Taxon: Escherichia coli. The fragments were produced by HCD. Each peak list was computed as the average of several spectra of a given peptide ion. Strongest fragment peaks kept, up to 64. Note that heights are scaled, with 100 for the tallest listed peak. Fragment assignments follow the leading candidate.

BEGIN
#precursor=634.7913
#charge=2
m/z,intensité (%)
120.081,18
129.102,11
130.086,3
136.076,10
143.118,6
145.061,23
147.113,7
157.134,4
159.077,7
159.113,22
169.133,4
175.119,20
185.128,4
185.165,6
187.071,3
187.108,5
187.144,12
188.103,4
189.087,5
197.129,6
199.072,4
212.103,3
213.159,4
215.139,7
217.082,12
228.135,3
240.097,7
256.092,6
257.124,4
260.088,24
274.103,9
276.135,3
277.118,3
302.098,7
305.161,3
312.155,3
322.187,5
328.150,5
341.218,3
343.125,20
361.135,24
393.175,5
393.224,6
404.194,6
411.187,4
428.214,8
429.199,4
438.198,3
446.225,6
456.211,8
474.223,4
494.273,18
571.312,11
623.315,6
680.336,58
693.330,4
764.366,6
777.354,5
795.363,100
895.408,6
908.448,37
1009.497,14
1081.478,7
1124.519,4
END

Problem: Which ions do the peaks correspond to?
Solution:
120.081  imm F
145.061  b2
159.077  internal GE-CO
175.119  y1
187.071  internal GE
187.144  internal TL-CO
189.087  internal DT-CO
197.129  internal TL-H2O
199.072  internal DT-H2O
215.139  internal TL
217.082  internal DT
256.092  internal GDT-H2O
260.088  b3
274.103  internal GDT
302.098  internal DGE
305.161  y2-NH3
322.187  y2
343.125  b4-H2O
361.135  b4
393.224  y3
446.225  a5
456.211  b5-H2O
474.223  b5
494.273  y4
623.315  y5
680.336  y6
777.354  y7-H2O
795.363  y7
908.448  y8
1009.497  y9
1124.519  y10

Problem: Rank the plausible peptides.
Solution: SGDTLDGETAFR [high, 99%]

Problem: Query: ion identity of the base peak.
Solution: You are looking at y7 at m/z 795.363, which corresponds to the last 7 residues (DGETAFR), charge 1+.